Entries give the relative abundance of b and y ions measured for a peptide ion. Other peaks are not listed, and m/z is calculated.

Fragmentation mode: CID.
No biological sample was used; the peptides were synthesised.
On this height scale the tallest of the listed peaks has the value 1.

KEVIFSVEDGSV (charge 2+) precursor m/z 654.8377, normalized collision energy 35
> 205.1183 , 0.05 "y2"
> 258.1448 , 0.08 "b2"
> 262.1397 , 0.02 "y3"
> 357.2133 , 0.14 "b3"
> 377.1667 , 0.22 "y4"
> 402.2367 , 0.01 "b7 2+"
> 470.2973 , 0.67 "b4"
> 506.2093 , 0.76 "y5"
> 524.2715 , 0.08 "b9 2+"
> 552.7822 , 0.05 "b10 2+"
> 596.2982 , 0.27 "b11 2+"
> 605.2777 , 0.31 "y6"
> 617.3657 , 0.93 "b5"
> 692.3098 , 0.62 "y7"
> 704.3978 , 0.24 "b6"
> 803.4662 , 1.00 "b7"
> 839.3781 , 0.67 "y8"
> 932.5088 , 0.60 "b8"
> 952.4622 , 0.21 "y9"
> 1047.5356 , 0.06 "b9"
> 1051.5306 , 0.03 "y10"
> 1104.5571 , 0.22 "b10"
> 1180.5732 , 0.01 "y11"
> 1191.5892 , 0.06 "b11"

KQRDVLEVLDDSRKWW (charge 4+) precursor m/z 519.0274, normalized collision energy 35
> 205.0972 , 0.18 "y1"
> 207.1346 , 0.03 "b3 2+"
> 247.4853 , 0.01 "b6 3+"
> 257.1608 , 0.01 "b2"
> 260.1393 , 0.01 "y3 2+"
> 264.6481 , 0.04 "b4 2+"
> 290.4995 , 0.01 "b7 3+"
> 293.1487 , 0.01 "y6 3+"
> 314.1823 , 0.03 "b5 2+"
> 323.5223 , 0.01 "b8 3+"
> 331.4910 , 0.01 "y7 3+"
> 338.1899 , 0.02 "y4 2+"
> 361.2170 , 0.01 "b9 3+"
> 369.1857 , 0.01 "y8 3+"
> 370.7243 , 0.07 "b6 2+"
> 381.7059 , 0.72 "y5 2+"
> 391.1765 , 0.05 "y2"
> 399.5593 , 0.02 "b10 3+"
> 402.2085 , 0.02 "y9 3+"
> 413.2619 , 0.03 "b3"
> 435.2456 , 0.05 "b7 2+"
> 439.2194 , 1.00 "y6 2+"
> 445.2227 , 0.02 "y10 3+"
> 482.9174 , 0.05 "y11 3+"
> 484.7798 , 0.15 "b8 2+"
> 496.7329 , 0.11 "y7 2+"
> 518.9460 , 0.01 "b13 3+"
> 519.2714 , 0.01 "y3"
> 528.2889 , 0.04 "b4"
> 541.3218 , 0.07 "b9 2+"
> 553.2749 , 0.12 "y8 2+"
> 554.2825 , 0.04 "y13 3+"
> 561.6443 , 0.05 "b14 3+"
> 598.8353 , 0.46 "b10 2+"
> 602.8091 , 0.13 "y9 2+"
> 606.3162 , 0.03 "y14 3+"
> 623.6708 , 0.17 "b15 3+"
> 627.3573 , 0.04 "b5"
> 649.0024 , 0.52 "y15 3+"
> 656.3488 , 0.26 "b11 2+"
> 667.3304 , 0.26 "y10 2+"
> 675.3726 , 0.74 "y4"
> 699.8648 , 0.03 "b12 2+"
> 723.8724 , 0.07 "y11 2+"
> 740.4413 , 0.02 "b6"
> 762.4045 , 0.02 "y5"
> 773.4066 , 0.14 "y12 2+"
> 777.9153 , 0.01 "b13 2+"
> 841.9628 , 0.02 "b14 2+"
> 869.4839 , 0.02 "b7"
> 877.4315 , 0.02 "y6"
> 968.5524 , 0.01 "b8"
> 972.9999 , 0.01 "y15 2+"
> 992.4584 , 0.01 "y7"
> 1081.6365 , 0.01 "b9"
> 1105.5425 , 0.01 "y8"
> 1204.6110 , 0.01 "y9"
> 1333.6536 , 0.01 "y10"

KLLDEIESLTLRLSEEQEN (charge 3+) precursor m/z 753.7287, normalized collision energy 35
> 235.6523 , 0.01 "b4 2+"
> 242.1863 , 0.01 "b2"
> 262.1034 , 0.04 "y2"
> 300.1736 , 0.01 "b5 2+"
> 355.2704 , 0.03 "b3"
> 356.7156 , 0.01 "b6 2+"
> 390.1619 , 0.04 "y3"
> 421.2369 , 0.01 "b7 2+"
> 470.2973 , 0.01 "b4"
> 519.2045 , 0.07 "y4"
> 521.2950 , 0.01 "b9 2+"
> 559.2778 , 0.01 "y9 2+"
> 571.8188 , 0.03 "b10 2+"
> 599.3399 , 0.02 "b5"
> 628.3608 , 0.05 "b11 2+"
> 648.2471 , 0.10 "y5"
> 666.3437 , 0.07 "y11 2+"
> 706.4114 , 0.39 "b12 2+"
> 709.8597 , 0.56 "y12 2+"
> 712.4240 , 0.03 "b6"
> 735.2792 , 0.31 "y6"
> 762.9534 , 0.18 "b13 2+"
> 774.3810 , 0.03 "y13 2+"
> 806.4694 , 0.76 "b14 2+"
> 841.4666 , 0.03 "b7"
> 848.3632 , 0.08 "y7"
> 870.9907 , 1.00 "b15 2+"
> 895.4443 , 0.01 "y15 2+"
> 928.4986 , 0.04 "b8"
> 935.5120 , 0.64 "b16 2+"
> 999.5413 , 0.68 "b17 2+"
> 1004.4644 , 0.03 "y8"
> 1009.4999 , 0.12 "y17 2+"
> 1041.5826 , 0.01 "b9"
> 1064.0626 , 0.80 "b18 2+"
> 1117.5483 , 0.02 "y9"
> 1142.6304 , 0.02 "b10"
> 1218.5961 , 0.01 "y10"
> 1255.7144 , 0.01 "b11"
> 1331.6802 , 0.01 "y11"

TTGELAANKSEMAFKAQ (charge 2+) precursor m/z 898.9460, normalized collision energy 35
> 260.1241 , 0.01 "b3"
> 346.2085 , 0.05 "y3"
> 389.1667 , 0.02 "b4"
> 456.2182 , 0.01 "y8 2+"
> 487.2511 , 0.01 "b10 2+"
> 493.2769 , 0.05 "y4"
> 502.2508 , 0.04 "b5"
> 520.2657 , 0.01 "y9 2+"
> 551.7724 , 0.01 "b11 2+"
> 564.3140 , 0.04 "y5"
> 573.2878 , 0.02 "b6"
> 577.2872 , 0.01 "y10 2+"
> 612.8057 , 0.01 "y11 2+"
> 617.2926 , 0.02 "b12 2+"
> 644.3250 , 0.02 "b7"
> 648.3243 , 0.02 "y12 2+"
> 652.8112 , 0.05 "b13 2+"
> 695.3545 , 0.06 "y6"
> 704.8663 , 0.05 "y13 2+"
> 726.3454 , 0.06 "b14 2+"
> 758.3679 , 0.03 "b8"
> 769.3876 , 0.06 "y14 2+"
> 790.3929 , 0.07 "b15 2+"
> 797.8983 , 0.09 "y15 2+"
> 824.3971 , 0.06 "y7"
> 825.9114 , 1.00 "b16 2+"
> 848.4222 , 0.06 "y16 2+"
> 886.4629 , 0.02 "b9"
> 911.4291 , 0.04 "y8"
> 973.4949 , 0.03 "b10"
> 1039.5240 , 0.06 "y9"
> 1102.5375 , 0.07 "b11"
> 1153.5670 , 0.05 "y10"
> 1224.6041 , 0.08 "y11"
> 1233.5780 , 0.09 "b12"
> 1295.6412 , 0.06 "y12"
> 1304.6151 , 0.10 "b13"
> 1408.7253 , 0.02 "y13"
> 1451.6835 , 0.19 "b14"
> 1579.7784 , 0.02 "b15"
> 1594.7894 , 0.01 "y15"
> 1650.8156 , 0.01 "b16"
> 1695.8370 , 0.01 "y16"

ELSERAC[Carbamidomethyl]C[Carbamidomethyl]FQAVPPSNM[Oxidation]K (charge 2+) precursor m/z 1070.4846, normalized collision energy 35
> 330.1660 , 0.01 "b3"
> 408.1911 , 0.01 "y3"
> 459.2086 , 0.01 "b4"
> 494.2500 , 0.01 "y9 2+"
> 495.2232 , 0.01 "y4"
> 577.2419 , 0.01 "b9 2+"
> 592.2759 , 0.02 "y5"
> 615.3097 , 0.01 "b5"
> 641.2712 , 0.01 "b10 2+"
> 676.7897 , 0.01 "b11 2+"
> 686.3468 , 0.01 "b6"
> 689.3287 , 0.63 "y6"
> 726.3239 , 0.01 "b12 2+"
> 727.8149 , 0.01 "y12 2+"
> 763.3334 , 0.01 "y13 2+"
> 774.8503 , 0.01 "b13 2+"
> 788.3971 , 0.03 "y7"
> 823.3767 , 0.01 "b14 2+"
> 841.3840 , 0.03 "y14 2+"
> 846.3774 , 0.01 "b7"
> 859.4342 , 0.02 "y8"
> 866.8927 , 0.01 "b15 2+"
> 923.9142 , 0.03 "b16 2+"
> 987.4928 , 0.01 "y9"
> 997.4319 , 0.04 "b17 2+"
> 1005.9633 , 0.04 "y17 2+"
> 1134.5612 , 0.01 "y10"
> 1153.4764 , 0.01 "b9"
> 1281.5350 , 0.02 "b10"
> 1294.5918 , 0.01 "y11"
> 1352.5721 , 0.04 "b11"
> 1451.6406 , 1.00 "b12"
> 1454.6226 , 0.01 "y12"
> 1525.6597 , 0.01 "y13"
> 1548.6934 , 0.01 "b13"
> 1645.7461 , 0.01 "b14"
> 1732.7782 , 0.01 "b15"
> 1846.8210 , 0.01 "b16"
> 1993.8564 , 0.01 "b17"

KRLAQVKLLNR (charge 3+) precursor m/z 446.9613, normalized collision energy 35
> 143.1053 , 0.03 "b2 2+"
> 145.0846 , 0.01 "y2 2+"
> 175.1190 , 0.08 "y1"
> 235.1659 , 0.01 "b4 2+"
> 258.1686 , 0.01 "y4 2+"
> 285.2033 , 0.07 "b2"
> 289.1619 , 0.08 "y2"
> 299.1952 , 0.02 "b5 2+"
> 322.2161 , 0.12 "y5 2+"
> 348.7294 , 0.06 "b6 2+"
> 371.7503 , 0.06 "y6 2+"
> 398.2874 , 0.15 "b3"
> 402.2459 , 0.40 "y3"
> 412.7769 , 0.47 "b7 2+"
> 435.7796 , 0.35 "y7 2+"
> 469.3189 , 0.14 "b8 2+"
> 469.3245 , 0.14 "b4"
> 471.2982 , 0.01 "y8 2+"
> 515.3300 , 1.00 "y4"
> 525.8610 , 0.08 "b9 2+"
> 527.8402 , 0.05 "y9 2+"
> 582.8824 , 0.10 "b10 2+"
> 597.3831 , 0.16 "b5"
> 605.8907 , 0.04 "y10 2+"
> 643.4250 , 0.21 "y5"
> 696.4515 , 0.36 "b6"
> 742.4934 , 0.06 "y6"
> 824.5465 , 0.02 "b7"
> 870.5519 , 0.01 "y7"
> 937.6306 , 0.01 "b8"
> 941.5891 , 0.01 "y8"
> 1054.6731 , 0.01 "y9"

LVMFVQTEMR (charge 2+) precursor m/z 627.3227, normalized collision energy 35
> 175.1190 , 0.01 "y1"
> 213.1598 , 0.22 "b2"
> 306.1594 , 0.15 "y2"
> 344.2002 , 0.16 "b3"
> 382.1920 , 0.03 "y6 2+"
> 435.2020 , 0.15 "y3"
> 491.2686 , 0.26 "b4"
> 521.2465 , 1.00 "y8 2+"
> 536.2497 , 0.41 "y4"
> 570.7806 , 0.29 "y9 2+"
> 590.3371 , 0.55 "b5"
> 664.3083 , 0.54 "y5"
> 718.3956 , 0.23 "b6"
> 763.3767 , 0.47 "y6"
> 819.4433 , 0.10 "b7"
> 910.4451 , 0.60 "y7"
> 948.4859 , 0.13 "b8"
> 1041.4856 , 0.83 "y8"
> 1079.5264 , 0.17 "b9"
> 1140.5540 , 0.03 "y9"

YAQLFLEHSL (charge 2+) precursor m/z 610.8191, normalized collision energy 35
> 219.1339 , 0.05 "y2"
> 235.1077 , 0.12 "b2"
> 299.6634 , 0.01 "y5 2+"
> 356.1928 , 0.35 "y3"
> 363.1663 , 0.54 "b3"
> 373.1976 , 0.02 "y6 2+"
> 476.2504 , 0.46 "b4"
> 485.2354 , 0.75 "y4"
> 493.7689 , 0.35 "y8 2+"
> 501.7558 , 0.07 "b8 2+"
> 529.2875 , 0.01 "y9 2+"
> 545.2719 , 0.17 "b9 2+"
> 598.3195 , 0.77 "y5"
> 623.3188 , 0.22 "b5"
> 736.4028 , 0.26 "b6"
> 745.3879 , 1.00 "y6"
> 858.4720 , 0.59 "y7"
> 865.4454 , 0.14 "b7"
> 986.5306 , 0.35 "y8"
> 1002.5043 , 0.12 "b8"
> 1057.5676 , 0.03 "y9"
> 1089.5364 , 0.07 "b9"